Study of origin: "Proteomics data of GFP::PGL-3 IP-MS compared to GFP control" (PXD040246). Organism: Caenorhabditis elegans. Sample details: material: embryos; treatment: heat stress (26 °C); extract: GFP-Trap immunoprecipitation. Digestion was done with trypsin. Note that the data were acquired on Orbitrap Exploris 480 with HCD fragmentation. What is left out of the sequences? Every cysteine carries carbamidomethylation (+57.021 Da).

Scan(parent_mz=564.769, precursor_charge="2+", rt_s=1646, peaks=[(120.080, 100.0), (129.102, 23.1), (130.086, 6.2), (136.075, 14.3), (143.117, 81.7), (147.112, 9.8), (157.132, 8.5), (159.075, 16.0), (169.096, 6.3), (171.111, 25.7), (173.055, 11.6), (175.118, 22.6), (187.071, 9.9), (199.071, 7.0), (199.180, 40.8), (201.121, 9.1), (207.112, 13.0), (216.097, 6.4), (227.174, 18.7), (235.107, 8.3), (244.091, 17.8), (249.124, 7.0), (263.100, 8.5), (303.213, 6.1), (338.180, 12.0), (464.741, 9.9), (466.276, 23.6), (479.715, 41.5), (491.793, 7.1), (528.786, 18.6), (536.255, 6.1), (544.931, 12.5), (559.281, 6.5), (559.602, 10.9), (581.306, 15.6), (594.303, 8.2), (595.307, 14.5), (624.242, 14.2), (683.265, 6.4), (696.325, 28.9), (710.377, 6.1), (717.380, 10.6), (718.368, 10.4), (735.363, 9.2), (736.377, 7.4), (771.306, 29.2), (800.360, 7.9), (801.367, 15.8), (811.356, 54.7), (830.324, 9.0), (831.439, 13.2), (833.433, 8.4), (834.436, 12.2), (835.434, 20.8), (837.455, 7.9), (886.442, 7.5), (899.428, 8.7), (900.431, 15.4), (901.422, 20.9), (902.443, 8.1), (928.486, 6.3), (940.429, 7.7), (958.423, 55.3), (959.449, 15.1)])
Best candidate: GLFDDDYRK - 0.99
PTMs: none; Chemical formula: C50H73N13O17; Theoretical neutral mass: 1127.5247 Da; Share of listed intensity explained: 47%; Bonds covered: 8 of 8; Source protein: DNA primase small subunit (pri-1, P34471); Organism: Caenorhabditis elegans
Annotated peaks: 120.080 F immonium; 129.102 y1-H2O+; 130.086 y1-NH3+; 136.075 Y immonium; 143.117 a2+; 147.112 y1+; 171.111 b2+; 235.107 int. FD-CO; 263.100 int. FD; 303.213 y2+; 466.276 y3+; 479.715 y7++; 536.255 y8++; 581.306 y4+; 696.325 y5+; 811.356 y6+; 958.423 y7+